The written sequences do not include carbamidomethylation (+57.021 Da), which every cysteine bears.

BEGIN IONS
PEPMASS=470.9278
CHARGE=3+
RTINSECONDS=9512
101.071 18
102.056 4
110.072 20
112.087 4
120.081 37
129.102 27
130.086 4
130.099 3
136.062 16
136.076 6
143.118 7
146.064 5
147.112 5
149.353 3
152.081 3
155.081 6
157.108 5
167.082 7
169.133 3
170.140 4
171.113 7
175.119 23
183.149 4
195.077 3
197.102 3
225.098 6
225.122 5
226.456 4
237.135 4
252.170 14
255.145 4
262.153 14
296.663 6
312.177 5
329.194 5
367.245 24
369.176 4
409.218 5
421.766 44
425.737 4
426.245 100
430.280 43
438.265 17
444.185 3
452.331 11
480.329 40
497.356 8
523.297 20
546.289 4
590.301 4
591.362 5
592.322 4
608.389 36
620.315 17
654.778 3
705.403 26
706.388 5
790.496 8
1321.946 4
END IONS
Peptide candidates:
- RPILQLS[+79.9663]PPGPR | 99%
Modifications: phosphorylation on S7
Molecular formula: C60H104N19O18P
Monoisotopic mass: 1409.7544 Da
Precursor mass error: +5.1 ppm
Protein: Formin-binding protein 4 (FNBP4, Q8N3X1)
Position in protein: 12-23
Protein's organism: Homo sapiens
Measured neutral mass: 1409.762 Da
Peak annotations:
101.071 immonium Q
112.087 immonium R-NH3
155.081 int PG
157.108 y1-H2O
175.119 y1
237.135 b2-NH3
255.145 y2-NH3
262.153 y5++
296.663 y6-H3PO4++
329.194 y3
367.245 b3
409.218 y4-NH3
426.245 y4
438.265 precursor-H3PO4+++
452.331 a4
480.329 b4
523.297 y5
591.362 b5-NH3
592.322 y6-H3PO4
608.389 b5
705.403 y7-H3PO4
790.496 b7-H3PO4

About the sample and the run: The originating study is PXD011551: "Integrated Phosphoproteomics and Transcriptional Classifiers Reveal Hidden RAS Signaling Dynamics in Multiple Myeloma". Sample source (organism): Homo sapiens. Sample conditions: health: multiple myeloma; strain: AMO-1; extract: phosphopeptide enrichment (Fe3+-IMAC). enzyme=trypsin. The spectra come from Q Exactive Plus, and fragmentation was by HCD.